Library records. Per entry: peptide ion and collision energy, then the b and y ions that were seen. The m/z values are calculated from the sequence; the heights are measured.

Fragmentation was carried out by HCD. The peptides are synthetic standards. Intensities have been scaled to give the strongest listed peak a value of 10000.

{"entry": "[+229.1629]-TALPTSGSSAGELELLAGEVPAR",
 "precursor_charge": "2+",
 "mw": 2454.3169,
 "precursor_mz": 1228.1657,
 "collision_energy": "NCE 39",
 "ions": [[175.119, 800, "y1+"], [331.218, 3000, "b1+"], [343.209, 1500, "y3+"], [402.255, 10000, "b2+"], [442.277, 1899, "y4+"], [515.339, 7300, "b3+"], [571.320, 200, "y5+"], [612.392, 200, "b4+"], [628.341, 700, "y6+"], [699.378, 900, "y7+"], [713.440, 500, "b5+"], [800.472, 400, "b6+"], [812.462, 600, "y8+"], [857.493, 200, "b7+"], [925.547, 1100, "y9+"], [944.525, 300, "b8+"], [1031.557, 300, "b9+"], [1054.589, 500, "y10+"], [1102.594, 200, "b10+"], [1159.616, 100, "b11+"], [1167.673, 800, "y11+"], [1288.658, 400, "b12+"], [1296.716, 200, "y12+"], [1353.737, 600, "y13+"], [1424.774, 500, "y14+"], [1511.806, 400, "y15+"], [1530.785, 200, "b14+"], [1598.838, 200, "y16+"], [1655.860, 300, "y17+"], [1742.892, 300, "y18+"], [1843.940, 100, "y19+"], [1940.992, 1000, "y20+"]]}

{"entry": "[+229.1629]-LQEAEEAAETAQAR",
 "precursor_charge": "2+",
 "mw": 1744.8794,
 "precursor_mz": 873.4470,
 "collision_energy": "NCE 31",
 "ions": [[175.119, 3401, "y1+"], [246.156, 500, "y2+"], [343.254, 7202, "b1+"], [374.215, 500, "y3+"], [445.252, 1000, "y4+"], [471.313, 4500, "b2+"], [546.299, 5400, "y5+"], [600.355, 5601, "b3+"], [671.393, 3201, "b4+"], [675.342, 1300, "y6+"], [746.379, 2400, "y7+"], [800.435, 4900, "b5+"], [817.416, 5601, "y8+"], [929.478, 6299, "b6+"], [946.459, 4900, "y9+"], [1000.515, 5000, "b7+"], [1071.552, 3799, "b8+"], [1075.501, 3501, "y10+"], [1146.539, 8599, "y11+"], [1200.595, 6001, "b9+"], [1275.581, 5698, "y12+"], [1301.642, 2300, "b10+"], [1372.679, 1500, "b11+"], [1403.640, 10000, "y13+"], [1500.738, 1300, "b12+"], [1571.775, 1899, "b13+"]]}

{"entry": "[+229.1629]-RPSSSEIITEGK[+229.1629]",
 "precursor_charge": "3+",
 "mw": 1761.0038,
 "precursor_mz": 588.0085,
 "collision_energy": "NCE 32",
 "ions": [[332.197, 900, "y4++"], [372.714, 200, "b5++"], [376.276, 1000, "y1+"], [386.271, 300, "b1+"], [388.739, 300, "y5++"], [433.297, 6499, "y2+"], [437.235, 6802, "b6++"], [493.777, 7998, "b7++"], [550.319, 8398, "b8++"], [562.340, 5000, "y3+"], [600.843, 3101, "b9++"], [663.387, 10000, "y4+"], [665.364, 3101, "b10++"], [693.875, 400, "b11++"], [744.420, 100, "b5+"], [776.472, 2500, "y5+"], [873.463, 2400, "b6+"], [889.556, 700, "y6+"], [986.547, 3000, "b7+"], [1018.598, 100, "y7+"], [1099.631, 1100, "b8+"], [1200.679, 200, "b9+"]]}